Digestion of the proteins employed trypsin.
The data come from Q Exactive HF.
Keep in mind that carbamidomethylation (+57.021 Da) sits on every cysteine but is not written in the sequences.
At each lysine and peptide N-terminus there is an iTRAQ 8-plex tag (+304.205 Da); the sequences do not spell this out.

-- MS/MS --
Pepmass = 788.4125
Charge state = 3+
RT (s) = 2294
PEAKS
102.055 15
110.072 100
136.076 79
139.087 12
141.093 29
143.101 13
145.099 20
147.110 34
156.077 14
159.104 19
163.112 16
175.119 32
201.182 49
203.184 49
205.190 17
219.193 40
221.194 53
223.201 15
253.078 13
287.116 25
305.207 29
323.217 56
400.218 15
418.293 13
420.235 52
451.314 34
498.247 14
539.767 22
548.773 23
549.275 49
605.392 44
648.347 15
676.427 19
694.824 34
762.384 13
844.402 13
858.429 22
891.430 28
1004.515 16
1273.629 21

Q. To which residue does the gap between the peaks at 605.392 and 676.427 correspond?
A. Gap: 71.035 | Match: alanine (A) | Residue mass: 71.037

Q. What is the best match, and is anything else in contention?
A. {"DYFGAHTYELADAPGK": "firm"}

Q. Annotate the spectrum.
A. imm. E 102.055, imm. H 110.072, imm. Y 136.076, b1 420.235, y1 451.314, b6++ 498.247, b7-H2O++ 539.767, b7++ 548.773, y3 605.392, y4 676.427, b9++ 694.824, b12++ 844.402, b5 858.429

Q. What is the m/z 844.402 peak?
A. For m/z 844.402, the assignment is b12++: the first 12 residues (DYFGAHTYELAD), charge 2+.